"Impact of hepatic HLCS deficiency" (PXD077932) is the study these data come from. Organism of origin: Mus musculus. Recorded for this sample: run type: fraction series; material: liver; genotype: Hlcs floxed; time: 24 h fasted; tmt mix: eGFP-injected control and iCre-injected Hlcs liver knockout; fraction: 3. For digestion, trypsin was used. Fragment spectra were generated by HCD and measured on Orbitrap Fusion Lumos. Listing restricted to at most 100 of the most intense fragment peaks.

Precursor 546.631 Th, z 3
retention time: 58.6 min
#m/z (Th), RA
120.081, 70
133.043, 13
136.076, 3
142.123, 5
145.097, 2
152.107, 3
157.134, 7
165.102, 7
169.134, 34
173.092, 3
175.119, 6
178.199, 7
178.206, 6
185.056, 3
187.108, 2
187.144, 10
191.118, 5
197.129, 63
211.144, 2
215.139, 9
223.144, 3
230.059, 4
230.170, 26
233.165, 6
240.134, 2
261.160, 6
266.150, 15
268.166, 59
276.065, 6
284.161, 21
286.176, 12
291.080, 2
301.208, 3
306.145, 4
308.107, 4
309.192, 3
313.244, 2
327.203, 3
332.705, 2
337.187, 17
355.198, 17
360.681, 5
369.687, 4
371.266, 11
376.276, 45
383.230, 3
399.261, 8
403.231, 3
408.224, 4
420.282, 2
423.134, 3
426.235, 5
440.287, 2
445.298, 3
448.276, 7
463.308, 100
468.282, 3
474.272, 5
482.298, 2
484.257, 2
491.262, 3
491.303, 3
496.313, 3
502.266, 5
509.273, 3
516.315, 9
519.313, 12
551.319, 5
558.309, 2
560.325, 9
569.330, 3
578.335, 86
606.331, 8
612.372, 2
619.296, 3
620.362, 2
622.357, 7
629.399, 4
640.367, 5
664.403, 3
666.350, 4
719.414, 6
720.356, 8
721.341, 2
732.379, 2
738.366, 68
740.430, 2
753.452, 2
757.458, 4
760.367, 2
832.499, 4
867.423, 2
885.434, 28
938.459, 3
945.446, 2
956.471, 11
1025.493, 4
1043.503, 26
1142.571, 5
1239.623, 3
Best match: LTAIPVSAFC[Carbamidomethyl]DSK[TMT6plex] [confident]
Mods: carbamidomethylation on C10 and a TMT 6/10/11-plex tag on K13; Bond coverage: 11 of 12; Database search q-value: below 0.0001; Residues whose order the peaks leave open: L1-T2
Annotation:
y1 376.276
y2 463.308
y3 578.335
y4 738.366
y4^2 369.687
y5 885.434
y6 956.471
y7 1043.503
y8 1142.571
y9 1239.623
b2 215.139
b3 286.176
b4 399.261
b5 496.313
b8 753.452
y2-H2O 445.298
y3-H2O 560.325
y4-H2O 720.356
y4-NH3 721.341
y4-H2O^2 360.681
y5-H2O 867.423
y6-H2O 938.459
y7-H2O 1025.493
b2-H2O 197.129
b3-H2O 268.166
b7-H2O 664.403
a2 187.144
a4 371.266
internal TA-CO 145.097
internal TA 173.092
internal VS 187.108
internal IP 211.144
internal PVS-H2O 266.150
internal C[Carbamidomethyl]D 276.065
internal PVS 284.161
internal SAF 306.145
internal FC[Carbamidomethyl] 308.107
internal PVSA 355.198
internal TAIP 383.230
internal FC[Carbamidomethyl]D 423.134
internal PVSAF 502.266
imm F 120.081
imm C(cam) 133.043
whole tag 230.170